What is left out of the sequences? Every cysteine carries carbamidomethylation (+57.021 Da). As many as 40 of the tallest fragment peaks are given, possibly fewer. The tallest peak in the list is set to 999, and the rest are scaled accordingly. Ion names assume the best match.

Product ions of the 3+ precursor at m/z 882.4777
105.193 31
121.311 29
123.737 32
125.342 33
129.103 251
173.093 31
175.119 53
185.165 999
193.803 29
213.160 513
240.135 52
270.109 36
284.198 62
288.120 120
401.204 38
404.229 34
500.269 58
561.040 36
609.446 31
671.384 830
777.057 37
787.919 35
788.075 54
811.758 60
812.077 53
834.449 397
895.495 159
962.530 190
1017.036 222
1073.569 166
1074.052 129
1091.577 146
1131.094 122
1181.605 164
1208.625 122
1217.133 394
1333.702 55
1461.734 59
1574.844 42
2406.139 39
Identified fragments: 175.119 is y1 +R, 404.229 is y3 +QT, 671.384 is y6 +PGI, 834.449 is y7 +Y, 962.530 is y8 +K, 1091.577 is y9 +E, 1333.702 is y11 +EL, 1574.844 is y13 +LQ, 787.919 is y13^2, 895.495 is y15^2 +SK, 1017.036 is y17^2 +NE, 1073.569 is y18^2 +I, 1131.094 is y19^2 +D, 1181.605 is y20^2 +T, 788.075 is y20^3, 1217.133 is y21^2 +A, 811.758 is y21^3, 213.160 is b2 +VI, 284.198 is b3 +A, 500.269 is b5 +TD, 1208.625 is y21-NH3^2, 185.165 is a2, 173.093 is internal AT, 270.109 is internal ATD-H2O, 288.120 is internal ATD, 401.204 is internal IATD
Top hit: VIATDINESKLQELEKYPGIQTR [0.99]
Formula: C116H193N31O39; Calculated mass: 2644.4072 Da; Precursor error: +1.5 ppm; Cleavages seen: 14 of 22; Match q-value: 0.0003; Taxon: Homo sapiens; Measured neutral mass: 2644.411 Da

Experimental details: Sample: Homo sapiens. Sample details: run type: fraction series; material: kidney cortex biopsy, pooled; fraction: gel slice 19. Protease for the digest: trypsin. The measurements were made on Q Exactive HF.